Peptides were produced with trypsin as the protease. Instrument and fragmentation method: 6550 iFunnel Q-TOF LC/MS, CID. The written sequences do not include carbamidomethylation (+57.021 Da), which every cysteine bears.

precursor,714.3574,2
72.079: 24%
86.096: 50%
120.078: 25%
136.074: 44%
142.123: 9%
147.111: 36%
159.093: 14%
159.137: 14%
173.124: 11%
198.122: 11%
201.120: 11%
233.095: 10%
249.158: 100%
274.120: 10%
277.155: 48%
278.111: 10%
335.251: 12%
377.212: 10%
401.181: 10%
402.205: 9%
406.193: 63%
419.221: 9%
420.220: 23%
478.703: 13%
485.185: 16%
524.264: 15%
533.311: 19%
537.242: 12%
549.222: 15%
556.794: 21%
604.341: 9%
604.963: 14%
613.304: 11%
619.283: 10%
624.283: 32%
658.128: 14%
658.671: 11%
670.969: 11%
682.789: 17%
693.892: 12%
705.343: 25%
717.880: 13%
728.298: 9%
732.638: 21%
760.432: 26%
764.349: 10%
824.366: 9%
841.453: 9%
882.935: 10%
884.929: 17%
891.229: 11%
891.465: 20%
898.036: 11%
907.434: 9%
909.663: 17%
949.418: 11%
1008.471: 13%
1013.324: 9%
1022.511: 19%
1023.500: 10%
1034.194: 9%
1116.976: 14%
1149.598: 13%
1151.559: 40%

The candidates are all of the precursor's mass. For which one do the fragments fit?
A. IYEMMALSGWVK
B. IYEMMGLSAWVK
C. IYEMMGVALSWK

(C)
A count of matched b and y ions gives 8 for A, 8 for B and 13 for C.

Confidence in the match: confident, 99%
Assigned peaks:
147.111 y1
420.220 y3
533.311 y4
604.341 y5
760.432 y7
891.465 y8
1022.511 y9
1151.559 y10
277.155 b2
406.193 b3
537.242 b4
824.366 b7
1008.471 b9
402.205 y3-18
249.158 a2
705.343 precursor-18(2+)
274.120 int SW
72.079 imm V
86.096 imm L/I
136.074 imm Y
159.093 imm W